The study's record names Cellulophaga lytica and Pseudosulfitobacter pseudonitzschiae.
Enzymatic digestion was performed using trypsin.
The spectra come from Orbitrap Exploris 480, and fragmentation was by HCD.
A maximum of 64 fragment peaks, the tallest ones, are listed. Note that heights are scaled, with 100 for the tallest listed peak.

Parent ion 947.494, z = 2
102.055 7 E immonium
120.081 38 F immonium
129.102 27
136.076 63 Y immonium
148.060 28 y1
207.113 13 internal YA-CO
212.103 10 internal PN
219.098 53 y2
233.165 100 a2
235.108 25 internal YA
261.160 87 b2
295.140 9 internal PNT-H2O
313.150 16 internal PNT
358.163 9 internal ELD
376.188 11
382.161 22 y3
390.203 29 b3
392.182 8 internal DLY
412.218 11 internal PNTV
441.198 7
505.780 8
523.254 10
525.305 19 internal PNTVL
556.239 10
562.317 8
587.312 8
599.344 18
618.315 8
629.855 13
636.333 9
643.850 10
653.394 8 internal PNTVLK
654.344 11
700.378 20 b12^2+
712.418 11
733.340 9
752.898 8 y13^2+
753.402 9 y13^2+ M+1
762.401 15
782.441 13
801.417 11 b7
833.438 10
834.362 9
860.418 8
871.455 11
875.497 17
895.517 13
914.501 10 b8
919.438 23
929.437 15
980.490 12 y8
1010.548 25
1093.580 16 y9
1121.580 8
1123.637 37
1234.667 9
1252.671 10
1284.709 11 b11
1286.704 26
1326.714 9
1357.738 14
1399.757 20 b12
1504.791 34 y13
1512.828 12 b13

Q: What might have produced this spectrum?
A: FLEPNTVLKELDLYAE
Confidence: 0.99
Alternatives: none in contention

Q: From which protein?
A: Efflux transporter, RND family, MFP subunit (Celly_1615, F0RA95, Cellulophaga lytica), residues 345 to 360.